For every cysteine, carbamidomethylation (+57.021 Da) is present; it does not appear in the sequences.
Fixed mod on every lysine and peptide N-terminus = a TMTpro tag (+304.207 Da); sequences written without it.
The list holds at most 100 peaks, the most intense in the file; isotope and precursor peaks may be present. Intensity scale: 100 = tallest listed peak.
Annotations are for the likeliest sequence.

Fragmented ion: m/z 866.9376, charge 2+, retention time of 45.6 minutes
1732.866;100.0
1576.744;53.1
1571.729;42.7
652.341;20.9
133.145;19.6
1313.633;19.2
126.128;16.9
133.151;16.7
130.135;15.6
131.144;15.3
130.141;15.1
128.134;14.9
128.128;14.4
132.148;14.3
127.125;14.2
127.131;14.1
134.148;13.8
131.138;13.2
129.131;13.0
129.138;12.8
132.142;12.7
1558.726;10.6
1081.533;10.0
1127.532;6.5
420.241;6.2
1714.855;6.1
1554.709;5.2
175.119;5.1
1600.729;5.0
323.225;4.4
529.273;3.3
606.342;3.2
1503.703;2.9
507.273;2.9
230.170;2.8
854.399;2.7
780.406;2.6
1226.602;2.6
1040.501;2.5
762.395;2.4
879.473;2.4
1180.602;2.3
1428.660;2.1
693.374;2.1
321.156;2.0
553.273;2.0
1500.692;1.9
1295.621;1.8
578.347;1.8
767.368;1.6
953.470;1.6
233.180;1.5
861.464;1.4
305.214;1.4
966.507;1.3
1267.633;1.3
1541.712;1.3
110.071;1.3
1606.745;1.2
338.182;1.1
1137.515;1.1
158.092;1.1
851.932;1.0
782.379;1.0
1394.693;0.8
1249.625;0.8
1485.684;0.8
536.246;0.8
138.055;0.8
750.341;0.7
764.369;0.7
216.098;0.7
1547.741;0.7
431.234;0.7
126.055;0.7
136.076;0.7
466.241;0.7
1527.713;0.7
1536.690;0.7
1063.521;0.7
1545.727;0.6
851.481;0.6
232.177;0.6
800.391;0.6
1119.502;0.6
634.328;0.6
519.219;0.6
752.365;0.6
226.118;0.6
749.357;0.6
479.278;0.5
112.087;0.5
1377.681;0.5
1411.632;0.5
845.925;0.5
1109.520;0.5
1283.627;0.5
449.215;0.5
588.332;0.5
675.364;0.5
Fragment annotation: y(1)+ (175.119), y(2)+ (338.182), y(3)+ (466.241), y(4)+ (553.273), y(5)+ (652.341), y(6)+ (767.368), y(7)+ (854.399), y(8)+ (953.470), y(9)+ (1040.501), y(10)+ (1127.532), y(11)+ (1226.602), y(12)+ (1313.633), b(1)+ (420.241), b(2)+ (507.273), b(3)+ (606.342), b(4)+ (693.374), b(5)+ (780.406), b(6)+ (879.473), b(7)+ (966.507), b(8)+ (1081.533), b(9)+ (1180.602), b(10)+ (1267.633), y(1)-NH3+ (158.092), y(2)-NH3+ (321.156), y(3)-NH3+ (449.215), y(4)-NH3+ (536.246), y(5)-H2O+ (634.328), y(6)-H2O+ (749.357), y(6)-NH3+ (750.341), y(10)-H2O+ (1109.520), y(12)-H2O+ (1295.621), b(3)-H2O+ (588.332), b(4)-H2O+ (675.364), b(5)-H2O+ (762.395), b(6)-H2O+ (861.464), b(8)-H2O+ (1063.521), b(10)-H2O+ (1249.625), b(11)-H2O+ (1377.681), a(2)+ (479.278), a(3)+ (578.347), a(6)+ (851.481), precursor+ (1732.866), immonium R-NH3 (112.087), immonium Y (136.076), cleaved tag (305.214), tag reporter (126.128), tag reporter (127.125), tag reporter (127.131), tag reporter (128.128), tag reporter (128.134), tag reporter (129.131), tag reporter (129.138), tag reporter (130.135), tag reporter (130.141), tag reporter (131.138), tag reporter (131.144), tag reporter (132.142), tag reporter (132.148), tag reporter (133.145), tag reporter (133.151), tag reporter (134.148)
Potential peptides:
1. DSVSSVSDVSQYR	0.99
Source protein: Epidermal growth factor receptor kinase substrate 8 (Eps8, F1M3L7)
Neutral mass: 1731.861 Da
Residues the ladder does not order: none

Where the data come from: The sample derives from Rattus norvegicus. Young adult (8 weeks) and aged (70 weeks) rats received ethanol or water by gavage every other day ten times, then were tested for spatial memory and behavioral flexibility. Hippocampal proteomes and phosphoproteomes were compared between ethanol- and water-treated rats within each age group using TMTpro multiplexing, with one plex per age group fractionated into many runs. Experimental condition: material: hippocampus; time: young adult (8 weeks old at start); tmt mix: ethanol gavage and water gavage rats; fraction: 14. The digestion used trypsin. Instrument of acquisition: Q Exactive HF.